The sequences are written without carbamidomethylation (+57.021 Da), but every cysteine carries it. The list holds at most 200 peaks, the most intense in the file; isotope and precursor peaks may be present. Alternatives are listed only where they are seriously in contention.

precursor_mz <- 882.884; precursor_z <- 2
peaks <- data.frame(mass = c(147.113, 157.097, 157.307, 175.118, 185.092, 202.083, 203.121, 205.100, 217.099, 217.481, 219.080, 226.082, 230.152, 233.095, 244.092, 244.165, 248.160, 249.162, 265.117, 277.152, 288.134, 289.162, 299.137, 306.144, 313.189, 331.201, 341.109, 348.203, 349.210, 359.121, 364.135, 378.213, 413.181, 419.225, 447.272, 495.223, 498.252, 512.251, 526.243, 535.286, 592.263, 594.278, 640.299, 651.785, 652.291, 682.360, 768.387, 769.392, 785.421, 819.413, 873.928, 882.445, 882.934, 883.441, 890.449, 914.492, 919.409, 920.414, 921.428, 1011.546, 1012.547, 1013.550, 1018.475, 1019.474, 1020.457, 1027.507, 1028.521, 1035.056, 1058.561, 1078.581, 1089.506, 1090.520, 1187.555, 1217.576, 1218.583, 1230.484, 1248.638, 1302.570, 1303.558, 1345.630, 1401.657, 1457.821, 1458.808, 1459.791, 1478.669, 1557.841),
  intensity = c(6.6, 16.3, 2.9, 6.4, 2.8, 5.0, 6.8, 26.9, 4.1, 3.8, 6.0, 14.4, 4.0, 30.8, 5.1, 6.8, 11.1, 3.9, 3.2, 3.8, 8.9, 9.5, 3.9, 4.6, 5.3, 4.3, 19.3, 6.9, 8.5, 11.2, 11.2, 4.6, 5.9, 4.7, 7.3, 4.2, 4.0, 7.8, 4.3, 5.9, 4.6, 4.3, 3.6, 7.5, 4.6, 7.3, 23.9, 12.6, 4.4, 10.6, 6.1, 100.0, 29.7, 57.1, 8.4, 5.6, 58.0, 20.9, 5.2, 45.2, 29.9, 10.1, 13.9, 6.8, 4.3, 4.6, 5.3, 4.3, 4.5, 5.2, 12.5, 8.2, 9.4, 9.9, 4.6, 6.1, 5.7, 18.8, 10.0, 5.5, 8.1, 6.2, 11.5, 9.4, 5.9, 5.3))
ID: TMMVN[Deamidated]CHAHFWTTK
ID confidence: confident
Monoisotopic mass: 1763.7582 Da
Cleavages seen: 12 of 13
Source protein: Retinol dehydrogenase 10 (RDH10, Q8IZV5)
Taxon: Homo sapiens
Measured neutral mass: 1763.753 Da
Peak identities:
m/z 147.113: y1
m/z 205.100: a2
m/z 230.152: y2-H2O
m/z 233.095: b2
m/z 248.160: y2
m/z 249.162: y2 13C
m/z 331.201: y3-H2O
m/z 349.210: y3
m/z 364.135: b3
m/z 535.286: y4
m/z 594.278: y9^2+
m/z 651.785: y10^2+
m/z 652.291: y10^2+ 13C
m/z 682.360: y5
m/z 819.413: y6
m/z 890.449: y7
m/z 1027.507: y8
m/z 1187.555: y9
m/z 1230.484: b10
m/z 1302.570: y10

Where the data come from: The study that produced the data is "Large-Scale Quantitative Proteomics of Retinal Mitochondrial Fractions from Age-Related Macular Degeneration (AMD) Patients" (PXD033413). Taxon: Homo sapiens. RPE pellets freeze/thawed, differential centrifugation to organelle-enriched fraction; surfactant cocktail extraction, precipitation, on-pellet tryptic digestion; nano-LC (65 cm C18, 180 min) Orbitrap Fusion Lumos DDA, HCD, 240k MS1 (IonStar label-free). Experimental condition: material: retinal pigment epithelium, organelle-enriched fraction; clinical group: no AMD (Minnesota Grading System stage 1). Digestion was done with trypsin. The mass spectrometer used for acquisition was Orbitrap Fusion Lumos.